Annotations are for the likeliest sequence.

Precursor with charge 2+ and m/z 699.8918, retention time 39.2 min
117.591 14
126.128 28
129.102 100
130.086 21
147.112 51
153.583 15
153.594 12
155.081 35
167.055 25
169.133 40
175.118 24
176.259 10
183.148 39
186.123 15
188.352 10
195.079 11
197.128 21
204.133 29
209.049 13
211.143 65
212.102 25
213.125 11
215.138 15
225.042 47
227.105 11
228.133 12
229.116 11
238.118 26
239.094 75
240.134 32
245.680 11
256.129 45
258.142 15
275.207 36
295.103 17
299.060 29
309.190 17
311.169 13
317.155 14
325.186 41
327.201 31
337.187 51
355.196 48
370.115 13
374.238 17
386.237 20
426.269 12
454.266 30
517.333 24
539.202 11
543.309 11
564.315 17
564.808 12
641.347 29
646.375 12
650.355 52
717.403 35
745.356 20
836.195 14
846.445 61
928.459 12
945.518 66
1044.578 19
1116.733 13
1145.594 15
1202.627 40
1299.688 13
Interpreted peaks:
* 129.102 = y1-H2O
* 945.518 = y8
* 846.445 = y7
* 650.355 = y12++
* 147.112 = y1
* 337.187 = b4-H2O
* 355.196 = b4
* 256.129 = int. PGT
* 169.133 = a2
* 275.207 = y2
* 717.403 = y6
* 240.134 = int. GTV-H2O
* 327.201 = a4
* 454.266 = b5
* 641.347 = y12-H2O++
* 238.118 = int. PGT-H2O
* 517.333 = y4
* 130.086 = y1-NH3
* 197.128 = b2
* 386.237 = y3-H2O
* 1044.578 = y9
* 564.315 = y10-H2O++
* 258.142 = int. GTV
* 1299.688 = y12
* 646.375 = y5
* 426.269 = a5
* 564.808 = y10-NH3++
Peptide: VPGTVVEAELEKK - 99%
PTMs: none | Share of listed intensity explained: 51% | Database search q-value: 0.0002 | Protein match: PepSY domain-containing protein (NITMOv2_3764, A0A0K2GGR9) | Position in protein: 56-68 | Residues the ladder does not order: G3-T4, L10-E11

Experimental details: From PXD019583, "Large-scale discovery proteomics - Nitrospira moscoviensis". The biological material was derived from Nitrospira moscoviensis. Recorded for this sample: run type: fraction series; strain: M-1; genome: NZ_CP011801.1; material: cells; medium: NOB mineral salts medium with nitrite; setting: membrane bioreactor, steady state; extract: soluble protein fraction, high pH reversed-phase fractionated; fraction: high pH fraction 2. The proteins underwent trypsin digestion. Spectra from Q Exactive.